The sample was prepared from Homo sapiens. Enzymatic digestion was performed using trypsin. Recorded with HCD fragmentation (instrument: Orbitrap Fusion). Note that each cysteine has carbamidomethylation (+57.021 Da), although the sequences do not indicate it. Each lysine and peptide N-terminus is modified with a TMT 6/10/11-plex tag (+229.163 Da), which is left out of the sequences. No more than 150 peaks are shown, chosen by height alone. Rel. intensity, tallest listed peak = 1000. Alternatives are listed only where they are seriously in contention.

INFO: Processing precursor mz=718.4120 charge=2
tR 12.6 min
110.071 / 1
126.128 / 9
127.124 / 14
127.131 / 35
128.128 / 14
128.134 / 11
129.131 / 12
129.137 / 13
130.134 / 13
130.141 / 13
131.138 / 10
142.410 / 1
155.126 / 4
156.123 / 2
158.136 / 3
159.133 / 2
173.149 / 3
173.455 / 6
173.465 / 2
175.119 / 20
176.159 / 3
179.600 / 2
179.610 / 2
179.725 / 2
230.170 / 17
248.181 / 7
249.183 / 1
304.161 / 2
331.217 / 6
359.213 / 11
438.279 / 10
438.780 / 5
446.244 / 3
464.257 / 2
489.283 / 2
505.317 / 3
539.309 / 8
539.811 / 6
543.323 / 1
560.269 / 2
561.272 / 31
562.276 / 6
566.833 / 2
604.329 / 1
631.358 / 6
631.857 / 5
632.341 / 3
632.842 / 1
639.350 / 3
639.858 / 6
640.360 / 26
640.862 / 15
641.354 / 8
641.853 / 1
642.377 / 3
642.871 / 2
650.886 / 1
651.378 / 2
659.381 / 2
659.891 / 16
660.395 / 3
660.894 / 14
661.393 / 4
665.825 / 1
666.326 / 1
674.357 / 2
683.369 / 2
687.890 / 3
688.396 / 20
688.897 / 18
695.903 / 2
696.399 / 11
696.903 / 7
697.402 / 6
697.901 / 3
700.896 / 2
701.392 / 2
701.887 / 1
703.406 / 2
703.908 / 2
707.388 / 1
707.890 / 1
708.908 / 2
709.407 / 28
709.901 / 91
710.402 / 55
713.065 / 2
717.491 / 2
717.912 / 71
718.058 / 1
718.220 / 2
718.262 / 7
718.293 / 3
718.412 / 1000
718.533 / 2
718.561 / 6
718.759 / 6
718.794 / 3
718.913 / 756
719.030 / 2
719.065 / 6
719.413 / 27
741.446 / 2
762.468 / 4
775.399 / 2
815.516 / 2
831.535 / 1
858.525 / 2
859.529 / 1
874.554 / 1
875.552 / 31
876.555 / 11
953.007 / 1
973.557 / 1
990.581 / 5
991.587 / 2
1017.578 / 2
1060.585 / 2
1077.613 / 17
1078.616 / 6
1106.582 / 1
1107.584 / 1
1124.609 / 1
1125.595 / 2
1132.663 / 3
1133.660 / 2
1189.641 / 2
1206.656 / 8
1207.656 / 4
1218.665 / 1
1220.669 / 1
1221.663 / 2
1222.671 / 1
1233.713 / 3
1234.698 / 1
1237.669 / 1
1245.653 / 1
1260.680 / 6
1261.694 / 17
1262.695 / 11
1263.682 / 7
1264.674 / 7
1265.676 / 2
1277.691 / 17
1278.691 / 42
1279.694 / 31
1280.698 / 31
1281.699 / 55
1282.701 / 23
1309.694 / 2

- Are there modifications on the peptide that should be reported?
  None to report.

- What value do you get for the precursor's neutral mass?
  Multiplying (m/z − 1.00728) by 2 gives a neutral mass of 1434.809 Da.

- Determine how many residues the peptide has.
  The peptide has 8 residues.

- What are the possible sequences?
  1. ESDITKER (99%)

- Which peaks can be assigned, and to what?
  175.119 y1, 304.161 y2, 762.468 y4, 875.552 y5, 438.279 y5++, 990.581 y6, 1077.613 y7, 539.309 y7++, 359.213 b1, 446.244 b2, 561.272 b3, 674.357 b4, 775.399 b5, 1132.663 b6, 566.833 b6++, 1261.694 b7, 631.358 b7++, 858.525 y5-NH3, 973.557 y6-NH3, 1060.585 y7-NH3, 331.217 a1, 1233.713 a7, 709.407 p-H2O++, 709.901 p-NH3++, 718.412 p++, 230.170 intact tag, 126.128 tag reporter, 127.124 tag reporter, 127.131 tag reporter, 128.128 tag reporter, 128.134 tag reporter, 129.131 tag reporter, 129.137 tag reporter, 130.134 tag reporter, 130.141 tag reporter, 131.138 tag reporter, 438.780 y5++ 13C, 539.811 y7++ 13C, 562.276 b3 13C, 631.857 b7++ 13C, 710.402 p-NH3++ 13C, 859.529 y5-NH3 13C, 876.555 y5 13C, 991.587 y6 13C, 1078.616 y7 13C, 1133.660 b6 13C, 1262.695 b7 13C

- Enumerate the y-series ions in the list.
  y1, y2, y4, y5, y6 and y7.

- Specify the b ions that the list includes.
  b1, b2, b3, b4, b5, b6 and b7.

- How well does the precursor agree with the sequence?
  The m/z should be 718.4115 in theory, so the error is +0.7 ppm.

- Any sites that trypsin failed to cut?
  1, on the C-terminal side of K6.